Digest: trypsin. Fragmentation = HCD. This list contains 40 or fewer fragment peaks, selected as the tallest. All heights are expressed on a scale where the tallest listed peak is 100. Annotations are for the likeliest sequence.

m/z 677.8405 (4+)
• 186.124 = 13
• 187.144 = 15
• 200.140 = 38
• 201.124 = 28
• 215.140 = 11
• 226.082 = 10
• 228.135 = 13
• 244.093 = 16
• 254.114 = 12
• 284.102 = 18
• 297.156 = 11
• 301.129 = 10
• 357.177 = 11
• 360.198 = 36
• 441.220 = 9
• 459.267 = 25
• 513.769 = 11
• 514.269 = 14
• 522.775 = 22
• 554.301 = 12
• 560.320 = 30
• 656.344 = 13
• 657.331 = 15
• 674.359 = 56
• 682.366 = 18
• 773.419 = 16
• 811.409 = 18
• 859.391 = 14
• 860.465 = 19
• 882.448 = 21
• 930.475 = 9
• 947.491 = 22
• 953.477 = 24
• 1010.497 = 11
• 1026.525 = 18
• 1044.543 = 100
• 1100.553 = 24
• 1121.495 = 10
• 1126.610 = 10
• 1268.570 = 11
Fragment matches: [(441.220, "y3 +EHR"), (554.301, "y4 +I"), (682.366, "y5 +Q"), (811.409, "y6 +E"), (882.448, "y7 +A"), (953.477, "y8 +A"), (1100.553, "y9 +F"), (228.135, "b2 +NL"), (297.156, "b3-H2O"), (200.140, "a2")]
Sequence: NLSDVYSHPYATFLFAAEQIEHR (0.90)
Elemental formula: C124H178N32O37; Theoretical neutral mass: 2707.3031 Da; Mass error: +11.0 ppm; Intensity explained: 24%; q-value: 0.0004; Neutral mass: 2707.333 Da; Residues whose order the peaks leave open: N1-L2, S3-L14, E21-R23
Further peaks fit a co-eluting peptide: WNSAVDSVFTTIENVPSSVNTVANR (4+, m/z 677.59): b2 301.129, y3 360.198, y4 459.267, y5 560.320, y6 674.359, y8 860.465, y9 947.491, y10 1044.543